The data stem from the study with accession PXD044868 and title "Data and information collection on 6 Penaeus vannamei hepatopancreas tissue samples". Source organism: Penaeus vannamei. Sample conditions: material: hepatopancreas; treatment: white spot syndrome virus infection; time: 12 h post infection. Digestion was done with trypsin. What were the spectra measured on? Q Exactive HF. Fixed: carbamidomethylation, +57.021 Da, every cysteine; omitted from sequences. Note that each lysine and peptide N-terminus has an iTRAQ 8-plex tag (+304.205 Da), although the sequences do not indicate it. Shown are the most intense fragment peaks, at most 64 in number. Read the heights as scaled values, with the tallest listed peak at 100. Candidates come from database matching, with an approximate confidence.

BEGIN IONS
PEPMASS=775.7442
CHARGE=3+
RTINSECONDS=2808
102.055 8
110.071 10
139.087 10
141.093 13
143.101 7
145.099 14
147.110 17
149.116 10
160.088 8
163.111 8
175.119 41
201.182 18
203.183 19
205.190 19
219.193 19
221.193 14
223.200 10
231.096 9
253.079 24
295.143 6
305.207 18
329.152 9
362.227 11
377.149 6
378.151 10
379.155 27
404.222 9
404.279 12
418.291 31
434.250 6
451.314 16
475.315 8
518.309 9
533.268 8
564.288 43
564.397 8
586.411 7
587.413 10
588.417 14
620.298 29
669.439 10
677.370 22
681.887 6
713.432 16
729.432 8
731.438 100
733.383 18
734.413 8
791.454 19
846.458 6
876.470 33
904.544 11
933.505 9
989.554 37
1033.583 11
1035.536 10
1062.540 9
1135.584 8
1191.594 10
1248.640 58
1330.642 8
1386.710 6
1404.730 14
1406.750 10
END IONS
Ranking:
  VATASGIETEESLLSESAAR - 0.99
Mass error: +4.0 ppm; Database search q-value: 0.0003; From protein: Protein bicaudal D (C7M84_021564, A0A3R7NEG0); Position in protein: 12-31; Protein's organism: Penaeus vannamei; Measured neutral mass: 2324.211 Da; Residues whose order the peaks leave open: T3-G6, S17-A19
Fragment ions: 102.055: immonium E | 175.119: y1 | 404.222: y4 | 404.279: b1 | 475.315: b2 | 533.268: y5 | 620.298: y6 | 733.383: y7 | 791.454: b6 | 846.458: y8 | 904.544: b7 | 933.505: y9 | 1033.583: b8 | 1062.540: y10 | 1191.594: y11